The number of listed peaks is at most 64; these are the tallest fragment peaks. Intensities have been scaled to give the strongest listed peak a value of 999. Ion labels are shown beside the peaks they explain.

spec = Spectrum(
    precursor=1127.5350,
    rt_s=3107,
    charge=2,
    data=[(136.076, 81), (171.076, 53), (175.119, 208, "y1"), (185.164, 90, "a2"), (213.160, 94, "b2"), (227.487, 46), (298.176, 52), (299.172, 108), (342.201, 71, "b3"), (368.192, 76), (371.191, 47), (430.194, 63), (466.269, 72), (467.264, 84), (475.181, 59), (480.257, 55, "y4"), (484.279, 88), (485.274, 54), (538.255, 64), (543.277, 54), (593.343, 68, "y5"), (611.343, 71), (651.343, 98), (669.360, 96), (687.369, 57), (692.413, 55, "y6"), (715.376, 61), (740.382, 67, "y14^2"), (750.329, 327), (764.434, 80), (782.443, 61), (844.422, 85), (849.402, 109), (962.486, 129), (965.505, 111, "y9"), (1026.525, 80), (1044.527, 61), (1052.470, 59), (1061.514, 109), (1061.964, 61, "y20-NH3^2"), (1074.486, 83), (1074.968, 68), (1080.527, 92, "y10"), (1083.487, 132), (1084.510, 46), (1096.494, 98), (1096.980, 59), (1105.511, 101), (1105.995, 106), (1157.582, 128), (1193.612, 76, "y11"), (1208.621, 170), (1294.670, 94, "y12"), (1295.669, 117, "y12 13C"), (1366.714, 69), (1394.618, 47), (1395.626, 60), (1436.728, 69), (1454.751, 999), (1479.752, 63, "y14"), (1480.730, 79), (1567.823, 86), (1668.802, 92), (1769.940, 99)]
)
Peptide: IVEMGDENATLDGTDVLFTGR via the M+1 peak
Probability: 45%
Next best: IVEMGDEN[Deamidated]ATLDGTDVLFTGR [40%]; something else [15%]
Either deamidation, or the instrument picked a heavier isotope.
Protein match: Putative hydrolase DDAH2 (DDAH2, Q3SX44)
Protein positions: 114-134
Observed mass: 2253.055 Da (M+1 peak)

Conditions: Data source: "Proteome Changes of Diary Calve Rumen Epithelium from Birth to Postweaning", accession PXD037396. The sample was taken from Bos taurus. Sample conditions: strain: Holstein; material: rumen epithelium. Proteins were cut into peptides with trypsin. MS2 spectra: HCD, acquired on Q Exactive HF.